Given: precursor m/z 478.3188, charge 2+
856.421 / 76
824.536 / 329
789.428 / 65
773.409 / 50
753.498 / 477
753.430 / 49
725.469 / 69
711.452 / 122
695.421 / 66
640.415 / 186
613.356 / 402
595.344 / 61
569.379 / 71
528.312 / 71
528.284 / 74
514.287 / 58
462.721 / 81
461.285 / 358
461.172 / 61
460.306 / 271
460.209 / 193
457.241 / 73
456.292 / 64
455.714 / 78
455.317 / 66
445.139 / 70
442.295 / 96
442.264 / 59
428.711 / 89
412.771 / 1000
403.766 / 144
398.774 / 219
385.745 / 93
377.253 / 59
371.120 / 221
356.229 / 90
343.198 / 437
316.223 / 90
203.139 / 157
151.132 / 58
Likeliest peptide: LVRSALLAL
Estimated confidence: weak, 40%
Not ruled out: SRLVLALAL, very weak, 35%
The fragments do not clearly separate these candidates.
Precursor neutral mass: 954.623 Da
Interpreted peaks, taking the likeliest candidate: 203.14 is y2; 316.22 is y3; 377.25 is b7++; 403.77 is b8-H2O++; 412.77 is b8++; 456.29 is b4; 640.42 is b6; 725.47 is y7-H2O; 753.50 is b7; 824.54 is b8
Apparently also in the isolation window: SILEAVPQV, 2+, precursor 478.28. Ions: 343.20 is y3; 442.26 is y4; 514.29 is b5; 613.36 is b6

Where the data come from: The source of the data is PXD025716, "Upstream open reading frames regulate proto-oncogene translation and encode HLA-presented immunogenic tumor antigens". Sample species: Homo sapiens. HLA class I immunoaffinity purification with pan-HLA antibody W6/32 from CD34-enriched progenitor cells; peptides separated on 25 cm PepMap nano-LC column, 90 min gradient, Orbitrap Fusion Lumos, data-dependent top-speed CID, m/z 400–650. The sample: material: CD34-enriched hematopoietic progenitor cells from mobilized blood; clinical group: benign (no hematological malignancy); extract: HLA class I peptides (W6/32 immunoaffinity); method: nano-LC-MS/MS, Orbitrap Fusion Lumos, CID, positive. Protease digestion: not performed. MS/MS fragmentation: CID.